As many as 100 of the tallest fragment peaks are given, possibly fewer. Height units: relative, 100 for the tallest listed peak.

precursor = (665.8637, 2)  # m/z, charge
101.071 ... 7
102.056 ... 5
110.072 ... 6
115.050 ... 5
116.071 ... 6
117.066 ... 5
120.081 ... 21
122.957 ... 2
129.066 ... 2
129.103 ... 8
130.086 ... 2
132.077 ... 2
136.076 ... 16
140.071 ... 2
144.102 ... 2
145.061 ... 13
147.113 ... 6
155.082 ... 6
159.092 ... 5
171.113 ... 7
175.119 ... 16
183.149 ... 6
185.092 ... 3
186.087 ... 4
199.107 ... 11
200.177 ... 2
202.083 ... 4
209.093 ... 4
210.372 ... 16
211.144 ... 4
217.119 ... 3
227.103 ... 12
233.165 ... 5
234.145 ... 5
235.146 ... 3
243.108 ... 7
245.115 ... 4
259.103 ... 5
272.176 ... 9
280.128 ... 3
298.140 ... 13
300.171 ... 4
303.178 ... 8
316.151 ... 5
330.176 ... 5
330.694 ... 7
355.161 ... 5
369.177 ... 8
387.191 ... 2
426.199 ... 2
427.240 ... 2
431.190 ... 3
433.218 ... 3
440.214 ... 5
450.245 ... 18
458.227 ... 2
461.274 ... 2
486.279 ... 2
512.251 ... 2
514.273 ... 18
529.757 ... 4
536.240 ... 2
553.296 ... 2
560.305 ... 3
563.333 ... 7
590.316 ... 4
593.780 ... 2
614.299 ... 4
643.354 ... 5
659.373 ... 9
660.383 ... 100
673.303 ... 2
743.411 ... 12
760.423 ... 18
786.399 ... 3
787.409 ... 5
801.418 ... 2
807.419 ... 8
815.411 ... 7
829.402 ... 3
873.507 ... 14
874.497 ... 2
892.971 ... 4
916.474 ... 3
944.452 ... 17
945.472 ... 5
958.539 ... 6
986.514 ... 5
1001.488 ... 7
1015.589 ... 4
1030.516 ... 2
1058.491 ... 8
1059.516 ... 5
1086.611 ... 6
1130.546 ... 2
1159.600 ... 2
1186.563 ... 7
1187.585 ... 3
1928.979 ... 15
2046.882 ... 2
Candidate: E(me)TAAALGIENISK, probability 90%
Modifications: methylation on E1
Intensity explained: 20%
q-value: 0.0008
Source protein: Asparagine synthetase [glutamine-hydrolyzing] 1 (asnB, P54420)
Residues: 303-315
Neutral mass: 1329.713 Da
Stretches of unproven order: E1-T2, G7-I8, N10-I11
Marked peaks:
- imm E, 102.056
- a1, 116.071
- y1-H2O, 129.103
- y1-NH3, 130.086
- y1, 147.113
- a2, 217.119
- b2-H2O, 227.103
- y2, 234.145
- b2, 245.115
- b3-H2O, 298.140
- b3, 316.151
- b4-H2O, 369.177
- b4, 387.191
- b5-H2O, 440.214
- b5, 458.227
- y4, 461.274
- b6-H2O, 553.296
- y5, 590.316
- y7, 760.423
- y8, 873.507
- y10, 1015.589
- y11, 1086.611

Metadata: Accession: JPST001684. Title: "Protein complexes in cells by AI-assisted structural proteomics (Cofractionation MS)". The sample was taken from Bacillus subtilis subsp. subtilis str. 168. Experimental condition: strain: 168. Protein digestion was performed with trypsin. MS used: Q Exactive.